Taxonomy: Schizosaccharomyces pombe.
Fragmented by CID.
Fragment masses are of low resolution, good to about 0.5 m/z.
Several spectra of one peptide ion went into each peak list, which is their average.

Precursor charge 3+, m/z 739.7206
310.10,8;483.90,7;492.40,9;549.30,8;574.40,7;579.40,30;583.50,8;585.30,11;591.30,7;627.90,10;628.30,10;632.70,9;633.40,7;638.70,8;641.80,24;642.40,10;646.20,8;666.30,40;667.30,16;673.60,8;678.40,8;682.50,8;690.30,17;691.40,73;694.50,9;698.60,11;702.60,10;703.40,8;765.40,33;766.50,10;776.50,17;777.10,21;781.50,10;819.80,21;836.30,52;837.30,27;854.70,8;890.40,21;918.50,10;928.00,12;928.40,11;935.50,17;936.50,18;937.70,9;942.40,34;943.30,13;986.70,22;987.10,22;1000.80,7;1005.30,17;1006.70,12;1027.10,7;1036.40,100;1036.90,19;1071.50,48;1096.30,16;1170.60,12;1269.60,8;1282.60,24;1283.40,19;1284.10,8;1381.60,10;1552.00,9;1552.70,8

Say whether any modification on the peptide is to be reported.
Yes, namely oxidation on M18.

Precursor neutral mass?
The calculation (m/z − 1.00728) × 3 returns 2216.140 Da.

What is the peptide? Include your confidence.
APTITTLDEPGWVAVSSM[Oxidation]VVK [0.99]

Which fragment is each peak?
b20++ (1036.40), b13++ (691.40), y8 (836.30), y6 (666.30), b9 (942.40), y7 (765.40), y5 (579.40), y8 M+1 (837.30), b12 (1282.60), b12++ (641.80), b19++ (986.70), b16++ (819.80), b12 M+1 (1283.40), b15++ (776.50), y9 (935.50), y6 M+1 (667.30), b9 M+1 (943.30), b18-H2O++ (928.00), b6 (585.30), b13 (1381.60), y7 M+1 (766.50), y12++ (638.70), b13-H2O++ (682.50), b20-H2O++ (1027.10)